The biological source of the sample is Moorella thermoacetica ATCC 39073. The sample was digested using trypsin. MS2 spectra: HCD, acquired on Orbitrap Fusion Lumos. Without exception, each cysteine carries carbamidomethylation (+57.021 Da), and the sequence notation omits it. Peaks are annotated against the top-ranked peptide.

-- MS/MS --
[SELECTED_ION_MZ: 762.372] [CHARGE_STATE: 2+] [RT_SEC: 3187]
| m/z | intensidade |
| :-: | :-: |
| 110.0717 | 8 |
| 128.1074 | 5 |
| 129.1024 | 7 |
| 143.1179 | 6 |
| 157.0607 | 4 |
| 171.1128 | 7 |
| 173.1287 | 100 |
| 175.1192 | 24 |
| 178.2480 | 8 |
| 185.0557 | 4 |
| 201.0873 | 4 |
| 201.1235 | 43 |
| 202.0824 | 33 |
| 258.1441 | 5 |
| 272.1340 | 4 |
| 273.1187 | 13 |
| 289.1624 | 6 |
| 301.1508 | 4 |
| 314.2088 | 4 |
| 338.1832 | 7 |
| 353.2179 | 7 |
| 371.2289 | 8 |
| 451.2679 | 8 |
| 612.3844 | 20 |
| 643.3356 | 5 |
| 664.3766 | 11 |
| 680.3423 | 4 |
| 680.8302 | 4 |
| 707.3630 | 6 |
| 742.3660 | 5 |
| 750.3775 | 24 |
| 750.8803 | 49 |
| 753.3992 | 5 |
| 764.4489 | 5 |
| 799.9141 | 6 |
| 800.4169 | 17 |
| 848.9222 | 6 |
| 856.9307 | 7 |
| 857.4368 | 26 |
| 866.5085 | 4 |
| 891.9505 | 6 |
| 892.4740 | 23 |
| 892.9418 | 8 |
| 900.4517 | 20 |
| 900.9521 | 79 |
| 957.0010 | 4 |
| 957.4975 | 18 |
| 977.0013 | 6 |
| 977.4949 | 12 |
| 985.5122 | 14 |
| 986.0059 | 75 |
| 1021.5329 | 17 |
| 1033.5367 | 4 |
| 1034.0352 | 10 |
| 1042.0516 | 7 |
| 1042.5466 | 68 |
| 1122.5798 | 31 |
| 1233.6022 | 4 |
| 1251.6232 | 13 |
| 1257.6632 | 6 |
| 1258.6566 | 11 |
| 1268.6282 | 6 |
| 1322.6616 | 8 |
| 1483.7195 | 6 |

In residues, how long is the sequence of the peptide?
Its length is 13 residues.

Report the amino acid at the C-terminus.
The residue is arginine (R).

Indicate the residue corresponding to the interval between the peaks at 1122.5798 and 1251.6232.
Observed 129.0434, residue mass 129.0426, matched to glutamate (E).

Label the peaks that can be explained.
- 175.1192: y1
- 185.0557: b2-NH3
- 202.0824: b2
- 273.1187: b3
- 338.1832: y2
- 451.2679: y3
- 664.3766: y5
- 1021.5329: y8
- 1122.5798: y9
- 1233.6022: y10-H2O
- 1251.6232: y10
- 1322.6616: y11

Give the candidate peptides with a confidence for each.
SNAETEEVNVLYR
How sure: firm, 99%

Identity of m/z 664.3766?
m/z 664.3766 is due to y5, that is, the last 5 residues (NVLYR), charge 1+.

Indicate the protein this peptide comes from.
Ribosome hibernation promoting factor (hpf, Q2RLX7), residues 165 to 177 (shared; other genes: 1).